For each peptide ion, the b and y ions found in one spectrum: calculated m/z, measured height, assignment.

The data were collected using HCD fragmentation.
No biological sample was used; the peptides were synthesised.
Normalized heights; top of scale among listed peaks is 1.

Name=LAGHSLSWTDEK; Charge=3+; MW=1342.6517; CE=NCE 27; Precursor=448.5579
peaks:
147.113 (0.10) [y(1)]
185.128 (0.10) [b(2)]
233.624 (0.02) [b(5)^2]
242.150 (0.02) [b(3)]
246.619 (0.02) [y(4)^2]
276.155 (0.25) [y(2)]
290.166 (0.02) [b(6)^2]
333.682 (0.03) [b(7)^2]
339.658 (0.03) [y(5)^2]
379.209 (0.03) [b(4)]
391.182 (0.09) [y(3)]
426.722 (0.05) [b(8)^2]
439.716 (0.05) [y(7)^2]
466.241 (0.10) [b(5)]
492.230 (0.30) [y(4)]
534.759 (0.03) [b(10)^2]
551.762 (0.15) [y(9)^2]
579.325 (0.07) [b(6)]
580.273 (0.28) [y(10)^2]
615.791 (1.00) [y(11)^2]
666.357 (0.09) [b(7)]
678.309 (0.14) [y(5)]
765.341 (0.18) [y(6)]
852.436 (0.03) [b(8)]
878.425 (0.04) [y(7)]
965.457 (0.13) [y(8)]

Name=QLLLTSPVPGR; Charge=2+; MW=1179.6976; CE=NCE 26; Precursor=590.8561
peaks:
175.119 (0.02) [y(1)]
232.140 (0.01) [y(2)]
242.150 (0.37) [b(2)]
263.161 (0.02) [y(5)^2]
306.677 (0.02) [y(6)^2]
329.193 (0.33) [y(3)]
355.234 (0.42) [b(3)]
357.201 (0.01) [y(7)^2]
413.743 (0.01) [y(8)^2]
428.262 (0.01) [y(4)]
468.318 (0.11) [b(4)]
470.285 (0.01) [y(9)^2]
525.314 (0.60) [y(5)]
569.366 (0.03) [b(5)]
612.346 (0.60) [y(6)]
656.398 (0.02) [b(6)]
713.394 (1.00) [y(7)]
826.478 (0.59) [y(8)]
852.519 (0.02) [b(8)]
939.562 (0.58) [y(9)]
1052.646 (0.03) [y(10)]

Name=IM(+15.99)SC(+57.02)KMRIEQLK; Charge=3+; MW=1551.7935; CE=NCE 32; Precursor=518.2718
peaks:
147.113 (0.25) [y(1)]
260.197 (0.09) [y(2)]
261.127 (0.09) [b(2)]
388.255 (0.04) [y(3)]
393.745 (0.01) [y(6)^2]
523.313 (0.03) [y(8)^2]
583.280 (0.04) [b(9)^2]
603.328 (0.11) [y(9)^2]
630.382 (0.01) [y(5)]
646.844 (1.00) [y(10)^2]
703.851 (0.04) [b(11)^2]
720.362 (0.55) [y(11)^2]
917.524 (0.03) [y(7)]
1045.619 (0.02) [y(8)]
1293.611 (0.02) [b(10)]

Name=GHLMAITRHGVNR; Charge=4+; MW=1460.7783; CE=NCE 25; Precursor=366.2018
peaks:
175.119 (0.04) [y(1)]
195.088 (0.21) [b(2)]
280.491 (0.04) [y(7)^3]
289.162 (0.12) [y(2)]
291.659 (0.03) [y(5)^2]
308.172 (0.21) [b(3)]
318.186 (0.05) [y(8)^3]
339.852 (0.05) [b(9)^3]
341.865 (0.03) [y(9)^3]
358.859 (0.02) [b(10)^3]
369.710 (0.06) [y(6)^2]
385.545 (0.03) [y(10)^3]
388.230 (0.02) [y(3)]
420.233 (1.00) [y(7)^2]
423.240 (0.05) [y(11)^3]
439.212 (0.12) [b(4)]
440.745 (0.03) [b(8)^2]
445.252 (0.07) [y(4)]
468.926 (0.01) [y(12)^3]
476.775 (0.35) [y(8)^2]
509.274 (0.02) [b(9)^2]
510.249 (0.26) [b(5)]
512.294 (0.49) [y(9)^2]
537.785 (0.02) [b(10)^2]
577.814 (0.17) [y(10)^2]
582.311 (0.05) [y(5)]
623.333 (0.01) [b(6)]
880.482 (0.01) [b(8)]

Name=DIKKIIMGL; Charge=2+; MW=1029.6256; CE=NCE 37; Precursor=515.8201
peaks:
132.102 (1.00) [y(1)]
189.123 (0.62) [y(2)]
229.118 (0.06) [b(2)]
320.164 (0.09) [y(3)]
458.307 (0.07) [y(8)^2]
485.308 (0.13) [b(4)]
598.392 (0.17) [b(5)]
674.427 (0.10) [y(6)]
711.476 (0.08) [b(6)]
802.522 (0.20) [y(7)]

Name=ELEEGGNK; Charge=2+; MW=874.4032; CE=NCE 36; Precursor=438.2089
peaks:
147.113 (0.58) [y(1)]
243.134 (0.14) [b(2)]
261.156 (0.10) [y(2)]
375.199 (1.00) [y(4)]
504.241 (0.48) [y(5)]
633.284 (0.42) [y(6)]

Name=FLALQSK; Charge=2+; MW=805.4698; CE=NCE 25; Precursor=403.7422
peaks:
147.113 (0.01) [y(1)]
234.145 (0.10) [y(2)]
238.147 (0.01) [y(4)^2]
261.160 (0.24) [b(2)]
273.666 (0.01) [y(5)^2]
330.208 (0.02) [y(6)^2]
332.197 (0.04) [b(3)]
362.203 (0.08) [y(3)]
445.281 (0.01) [b(4)]
475.287 (0.12) [y(4)]
546.325 (1.00) [y(5)]
573.340 (0.01) [b(5)]
659.409 (0.17) [y(6)]

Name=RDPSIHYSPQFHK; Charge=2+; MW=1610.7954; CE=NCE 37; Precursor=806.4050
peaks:
147.113 (0.28) [y(1)]
272.135 (1.00) [b(2)]
284.172 (0.43) [y(2)]
353.685 (0.31) [b(6)^2]
431.240 (0.32) [y(3)]
456.220 (0.27) [b(4)]
478.733 (0.32) [b(8)^2]
527.259 (0.26) [b(9)^2]
591.289 (0.36) [b(10)^2]
656.352 (0.32) [y(5)]
706.363 (0.41) [b(6)]
869.426 (0.35) [b(7)]
956.458 (0.31) [b(8)]

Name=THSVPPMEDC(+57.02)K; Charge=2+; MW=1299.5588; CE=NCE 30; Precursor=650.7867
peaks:
147.113 (0.03) [y(1)]
239.114 (0.49) [b(2)]
307.143 (0.11) [y(2)]
326.146 (0.18) [b(3)]
422.170 (0.03) [y(3)]
425.214 (0.10) [b(4)]
438.683 (0.01) [y(7)^2]
551.213 (0.02) [y(4)]
600.263 (0.05) [y(10)^2]
682.253 (0.01) [y(5)]
779.306 (0.07) [y(6)]
876.359 (1.00) [y(7)]
975.427 (0.10) [y(8)]
994.430 (0.01) [b(9)]
1062.459 (0.23) [y(9)]

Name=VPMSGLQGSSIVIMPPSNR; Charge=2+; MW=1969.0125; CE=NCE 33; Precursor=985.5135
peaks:
175.119 (0.09) [y(1)]
197.128 (0.11) [b(2)]
328.169 (0.01) [b(3)]
415.201 (0.21) [b(4)]
472.222 (0.05) [b(5)]
473.247 (0.08) [y(4)]
557.308 (0.10) [y(10)^2]
570.299 (1.00) [y(5)]
585.307 (0.07) [b(6)]
701.340 (0.30) [y(6)]
713.365 (0.06) [b(7)]
770.387 (0.05) [b(8)]
814.424 (0.22) [y(7)]
913.492 (0.21) [y(8)]
935.979 (0.03) [y(18)^2]
1057.535 (0.05) [b(11)]
1113.609 (0.11) [y(10)]
1156.603 (0.04) [b(12)]
1200.641 (0.06) [y(11)]
1257.662 (0.25) [y(12)]
1385.721 (0.17) [y(13)]
1498.805 (0.02) [y(14)]
1555.826 (0.02) [y(15)]
1642.858 (0.04) [y(16)]

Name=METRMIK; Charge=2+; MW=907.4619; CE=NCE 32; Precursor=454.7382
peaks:
147.113 (0.63) [y(1)]
259.623 (0.11) [b(4)^2]
260.197 (0.08) [y(2)]
261.090 (0.23) [b(2)]
324.697 (0.14) [y(5)^2]
325.143 (0.10) [b(5)^2]
389.218 (0.11) [y(6)^2]
391.237 (0.03) [y(3)]
518.239 (0.34) [b(4)]
547.338 (0.08) [y(4)]
648.386 (0.98) [y(5)]
649.280 (0.51) [b(5)]
762.364 (0.43) [b(6)]
777.429 (1.00) [y(6)]

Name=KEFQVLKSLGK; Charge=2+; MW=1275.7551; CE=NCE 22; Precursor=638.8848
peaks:
147.113 (0.23) [y(1)]
204.134 (0.23) [y(2)]
258.145 (0.10) [b(2)]
317.218 (0.06) [y(3)]
404.250 (0.23) [y(4)]
405.213 (0.11) [b(3)]
510.316 (0.18) [y(9)^2]
532.345 (0.16) [y(5)]
533.272 (0.12) [b(4)]
537.321 (0.05) [b(9)^2]
565.832 (0.06) [b(10)^2]
574.837 (1.00) [y(10)^2]
632.340 (0.25) [b(5)]
645.429 (0.23) [y(6)]
744.498 (0.12) [y(7)]
745.424 (0.13) [b(6)]
872.556 (0.12) [y(8)]
873.519 (0.17) [b(7)]
1019.625 (0.35) [y(9)]
1073.635 (0.11) [b(9)]
1130.657 (0.08) [b(10)]
1148.667 (0.34) [y(10)]

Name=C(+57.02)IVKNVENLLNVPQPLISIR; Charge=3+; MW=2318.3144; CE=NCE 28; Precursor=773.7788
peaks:
175.119 (0.04) [y(1)]
274.122 (0.05) [b(2)]
349.732 (0.04) [y(6)^2]
373.190 (0.03) [b(3)]
375.235 (0.06) [y(3)]
462.287 (0.26) [y(8)^2]
479.245 (0.21) [b(8)^2]
488.319 (0.03) [y(4)]
511.821 (0.02) [y(9)^2]
535.787 (0.33) [b(9)^2]
592.329 (0.10) [b(10)^2]
649.350 (0.15) [b(11)^2]
698.456 (0.22) [y(6)]
698.884 (0.26) [b(12)^2]
714.397 (0.02) [b(6)]
826.515 (0.03) [y(7)]
843.439 (0.06) [b(7)]
923.567 (1.00) [y(8)]
957.482 (0.10) [b(8)]
1022.636 (0.03) [y(9)]
1070.566 (0.09) [b(9)]
1136.679 (0.11) [y(10)]
1183.650 (0.03) [b(10)]
1297.693 (0.02) [b(11)]
1396.762 (0.06) [b(12)]